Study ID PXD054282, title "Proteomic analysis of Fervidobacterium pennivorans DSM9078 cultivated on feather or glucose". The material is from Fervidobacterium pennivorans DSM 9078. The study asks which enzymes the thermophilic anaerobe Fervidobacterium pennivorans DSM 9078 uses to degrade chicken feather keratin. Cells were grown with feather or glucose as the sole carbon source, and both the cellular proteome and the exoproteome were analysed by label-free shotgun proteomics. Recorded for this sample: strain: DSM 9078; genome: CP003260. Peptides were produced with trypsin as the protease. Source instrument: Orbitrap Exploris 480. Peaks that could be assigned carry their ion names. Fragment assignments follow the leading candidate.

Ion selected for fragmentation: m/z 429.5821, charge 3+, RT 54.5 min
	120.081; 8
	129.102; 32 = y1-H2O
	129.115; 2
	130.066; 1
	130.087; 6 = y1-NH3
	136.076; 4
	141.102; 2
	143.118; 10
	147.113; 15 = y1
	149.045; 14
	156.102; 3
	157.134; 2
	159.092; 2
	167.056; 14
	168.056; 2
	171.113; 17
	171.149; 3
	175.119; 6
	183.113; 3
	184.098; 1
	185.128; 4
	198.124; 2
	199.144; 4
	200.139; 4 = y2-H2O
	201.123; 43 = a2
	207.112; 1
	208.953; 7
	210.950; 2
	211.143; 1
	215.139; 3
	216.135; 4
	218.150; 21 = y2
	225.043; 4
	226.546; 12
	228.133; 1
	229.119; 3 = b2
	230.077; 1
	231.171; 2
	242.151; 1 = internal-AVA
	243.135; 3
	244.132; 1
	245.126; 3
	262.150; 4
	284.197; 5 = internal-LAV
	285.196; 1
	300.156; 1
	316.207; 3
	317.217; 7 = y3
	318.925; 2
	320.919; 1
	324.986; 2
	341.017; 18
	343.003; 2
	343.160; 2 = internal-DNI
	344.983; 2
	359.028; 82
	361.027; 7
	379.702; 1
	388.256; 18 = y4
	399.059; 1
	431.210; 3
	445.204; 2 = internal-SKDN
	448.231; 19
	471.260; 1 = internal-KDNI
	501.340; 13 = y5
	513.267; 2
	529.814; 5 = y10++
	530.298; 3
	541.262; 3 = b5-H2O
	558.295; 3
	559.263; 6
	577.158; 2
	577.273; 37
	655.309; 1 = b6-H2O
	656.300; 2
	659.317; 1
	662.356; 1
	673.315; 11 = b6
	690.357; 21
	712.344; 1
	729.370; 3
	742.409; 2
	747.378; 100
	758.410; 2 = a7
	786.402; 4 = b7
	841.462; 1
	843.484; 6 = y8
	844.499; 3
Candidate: DLSKDNILAVAK (99%)
PTMs: none
Share of listed intensity explained: 29%
Cleavages seen: 8 of 11
From protein: Zn-dependent protease-like protein (Ferpe_1909, H9UEL5)
Protein positions: 72-83
Observed mass: 1285.724 Da
Termini: one end was not made by the enzyme